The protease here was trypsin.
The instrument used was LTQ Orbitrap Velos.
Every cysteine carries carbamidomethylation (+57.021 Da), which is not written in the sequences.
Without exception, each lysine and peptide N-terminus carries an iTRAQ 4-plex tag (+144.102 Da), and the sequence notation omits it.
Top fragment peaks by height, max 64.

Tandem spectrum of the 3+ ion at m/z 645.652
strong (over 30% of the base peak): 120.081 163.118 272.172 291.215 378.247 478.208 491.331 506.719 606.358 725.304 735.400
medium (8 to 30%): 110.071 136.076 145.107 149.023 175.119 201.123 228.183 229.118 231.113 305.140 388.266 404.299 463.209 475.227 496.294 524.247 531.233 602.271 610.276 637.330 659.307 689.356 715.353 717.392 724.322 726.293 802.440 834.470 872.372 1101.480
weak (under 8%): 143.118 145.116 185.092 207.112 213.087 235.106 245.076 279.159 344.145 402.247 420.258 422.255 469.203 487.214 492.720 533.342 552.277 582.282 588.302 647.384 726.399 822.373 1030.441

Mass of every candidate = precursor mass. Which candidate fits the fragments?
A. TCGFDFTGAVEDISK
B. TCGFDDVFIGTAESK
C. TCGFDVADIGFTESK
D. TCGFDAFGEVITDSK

Option A: TCGFDFTGAVEDISK.

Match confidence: 0.99
Annotation: 291.215 (y1) | 378.247 (y2) | 491.331 (y3) | 606.358 (y4) | 735.400 (y5) | 834.470 (y6) | 463.209 (b3) | 610.276 (b4) | 725.304 (b5) | 872.372 (b6) | 1030.441 (b8) | 1101.480 (b9) | 717.392 (y5-H2O) | 582.282 (a4) | 201.123 (IS internal) | 229.118 (VE internal) | 245.076 (ED internal) | 344.145 (VED internal) | 120.081 (imm(F))